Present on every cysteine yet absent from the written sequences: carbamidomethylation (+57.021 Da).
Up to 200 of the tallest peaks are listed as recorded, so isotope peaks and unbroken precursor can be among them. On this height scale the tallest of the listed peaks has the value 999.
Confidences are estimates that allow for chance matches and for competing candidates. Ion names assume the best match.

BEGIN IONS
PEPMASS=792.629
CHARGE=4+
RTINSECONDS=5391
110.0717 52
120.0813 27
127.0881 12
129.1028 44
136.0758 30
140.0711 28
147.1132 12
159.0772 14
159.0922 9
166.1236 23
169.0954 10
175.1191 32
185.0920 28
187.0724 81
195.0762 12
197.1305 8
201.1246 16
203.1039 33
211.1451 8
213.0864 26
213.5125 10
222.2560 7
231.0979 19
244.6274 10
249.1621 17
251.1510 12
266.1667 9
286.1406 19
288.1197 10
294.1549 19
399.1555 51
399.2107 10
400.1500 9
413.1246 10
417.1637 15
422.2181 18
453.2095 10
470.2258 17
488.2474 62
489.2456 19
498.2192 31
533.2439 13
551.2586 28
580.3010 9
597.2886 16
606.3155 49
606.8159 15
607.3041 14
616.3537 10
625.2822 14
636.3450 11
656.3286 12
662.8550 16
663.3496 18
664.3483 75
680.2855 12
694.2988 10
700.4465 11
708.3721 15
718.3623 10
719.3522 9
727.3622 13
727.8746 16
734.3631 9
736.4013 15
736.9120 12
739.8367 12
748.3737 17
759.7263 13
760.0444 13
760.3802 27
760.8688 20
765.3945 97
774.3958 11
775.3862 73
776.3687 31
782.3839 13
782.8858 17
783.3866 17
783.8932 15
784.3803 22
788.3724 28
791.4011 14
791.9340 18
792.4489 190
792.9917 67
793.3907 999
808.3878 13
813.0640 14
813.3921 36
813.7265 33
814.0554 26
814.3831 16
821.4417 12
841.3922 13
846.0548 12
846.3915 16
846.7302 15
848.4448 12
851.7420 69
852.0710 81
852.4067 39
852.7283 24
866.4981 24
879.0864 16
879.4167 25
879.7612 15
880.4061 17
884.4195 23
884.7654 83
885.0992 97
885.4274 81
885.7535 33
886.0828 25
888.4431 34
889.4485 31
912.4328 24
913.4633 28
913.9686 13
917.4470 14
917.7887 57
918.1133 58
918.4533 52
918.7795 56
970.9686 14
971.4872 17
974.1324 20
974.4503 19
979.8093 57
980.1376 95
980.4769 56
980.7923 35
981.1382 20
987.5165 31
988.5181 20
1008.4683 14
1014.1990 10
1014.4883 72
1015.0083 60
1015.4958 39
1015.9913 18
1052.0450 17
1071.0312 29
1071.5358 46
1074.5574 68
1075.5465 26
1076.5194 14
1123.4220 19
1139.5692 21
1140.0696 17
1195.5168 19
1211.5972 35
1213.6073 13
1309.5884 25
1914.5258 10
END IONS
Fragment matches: 175.1191 -> y1 +R; 488.2474 -> y4 +PSE; 244.6274 -> y4 2+; 616.3537 -> y5 +K; 774.3958 -> y7 +AS; 888.4431 -> y8 +N; 987.5165 -> y9 +V; 1074.5574 -> y10 +S; 1211.5972 -> y11 +H; 606.3155 -> y11 2+; 662.8550 -> y12 2+ +L; 727.3622 -> y13 2+ +Q[Deamidated]; 913.4633 -> y16 2+ +MLQ; 970.9686 -> y17 2+ +D; 1014.4883 -> y18 2+ +S; 1071.0312 -> y19 2+ +L; 1139.5692 -> y20 2+ +H; 760.0444 -> y20 3+; 813.3921 -> y21 3+ +C; 851.7420 -> y22 3+ +D; 884.7654 -> y23 3+ +V; 917.7887 -> y24 3+ +V; 979.8093 -> y26 3+ +GE; 231.0979 -> b2 +ET; 288.1197 -> b3 +G; 417.1637 -> b4 +E; 718.3623 -> y13-H2O 2+; 782.3839 -> y14-H2O 2+; 782.8858 -> y14-NH3 2+; 213.0864 -> b2-H2O; 399.1555 -> b4-H2O; 498.2192 -> b5-H2O; 597.2886 -> b6-H2O; 203.1039 -> a2; 788.3724 -> precursor-NH3 4+; 159.0772 -> internal TG; 185.0920 -> internal PS; 187.0724 -> internal GE; 201.1246 -> internal LS; 251.1510 -> internal HL; 286.1406 -> internal GEV; 413.1246 -> internal DCH; 453.2095 -> internal HLSD; 110.0717 -> H immonium; 606.8159 -> y11 2+ isotope; 760.3802 -> y20 3+ isotope; 783.3866 -> y14-NH3 2+ isotope; 783.8932 -> y14-NH3 2+ 2nd isotope; 813.7265 -> y21 3+ isotope; 814.0554 -> y21 3+ 2nd isotope; 814.3831 -> y21 3+ 3rd isotope; 852.0710 -> y22 3+ isotope; 852.4067 -> y22 3+ 2nd isotope; 885.0992 -> y23 3+ isotope; 885.4274 -> y23 3+ 2nd isotope; 889.4485 -> y8 isotope; 913.9686 -> y16 2+ isotope; 980.1376 -> y26 3+ isotope; 980.4769 -> y26 3+ 2nd isotope; 988.5181 -> y9 isotope; 1071.5358 -> y19 2+ isotope; 1140.0696 -> y20 2+ isotope
Candidate: ETGEVVDCHLSDMLQQ[Deamidated]LHSVNASKPSER
Probability: 70%
Could also be: ETGEVVDCHLSDMLQ[Deamidated]QLHSVNASKPSER [25%]
Source protein: Serine/threonine-protein kinase PLK1 (PLK1, P53350) | Location: 365-392 | Protein's organism: Homo sapiens | Measured neutral mass: 3166.487 Da

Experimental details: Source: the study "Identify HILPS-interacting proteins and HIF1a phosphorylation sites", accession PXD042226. Species sampled: Homo sapiens. Sample details: material: RNA pull-down eluate; treatment: bait: biotinylated sense HILPS RNA. Digestion protease: trypsin. Instrument used: Q Exactive. Fragmentation used: HCD.